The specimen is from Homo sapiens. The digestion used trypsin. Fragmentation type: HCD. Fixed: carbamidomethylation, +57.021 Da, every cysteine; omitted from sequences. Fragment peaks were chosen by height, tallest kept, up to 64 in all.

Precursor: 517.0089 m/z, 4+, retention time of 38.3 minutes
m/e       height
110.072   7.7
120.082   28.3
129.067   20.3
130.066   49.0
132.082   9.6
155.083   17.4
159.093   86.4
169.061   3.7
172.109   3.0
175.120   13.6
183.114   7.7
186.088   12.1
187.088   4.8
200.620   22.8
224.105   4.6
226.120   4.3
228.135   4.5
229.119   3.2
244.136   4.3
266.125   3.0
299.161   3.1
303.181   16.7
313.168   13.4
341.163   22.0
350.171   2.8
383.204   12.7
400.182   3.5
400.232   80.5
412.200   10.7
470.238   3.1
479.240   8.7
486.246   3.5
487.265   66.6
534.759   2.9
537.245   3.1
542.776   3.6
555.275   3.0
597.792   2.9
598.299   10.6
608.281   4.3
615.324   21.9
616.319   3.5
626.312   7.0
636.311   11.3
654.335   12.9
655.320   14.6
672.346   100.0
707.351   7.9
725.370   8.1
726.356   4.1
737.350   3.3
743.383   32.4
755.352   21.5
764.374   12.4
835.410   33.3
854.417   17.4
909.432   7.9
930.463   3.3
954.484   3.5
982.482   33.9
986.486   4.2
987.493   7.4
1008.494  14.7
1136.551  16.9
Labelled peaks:
ion	m/z
y1 +R	175.120
y3 +GA	303.181
y4 +P	400.232
y4++	200.620
y5 +S	487.265
y5++	244.136
y6 +Q	615.324
y7 +G	672.346
y8 +A	743.383
y10 +GW	986.486
b2 +GA	129.067
b3 +V	228.135
b7	636.311
b8 +Q	764.374
b9 +A	835.410
b10 +F	982.482
b12 +PG	1136.551
y4-NH3	383.204
y5-NH3	470.238
y6-NH3	598.299
y6-H2O++	299.161
y7-H2O	654.335
y7-NH3	655.320
y8-H2O	725.370
y8-NH3	726.356
a10	954.484
int. PG	155.083
int. GQ	186.088
int. PGA	226.120
int. VE	229.119
int. HQ	266.125
int. PGW	341.163
int. PGWA	412.200
imm H	110.072
imm F	120.082
imm W	159.093
Potential peptides:
1) GAVEAAHQAFPGWAGQSPGAR (99%)
Mass error: +6.7 ppm
Bond coverage: 15 of 20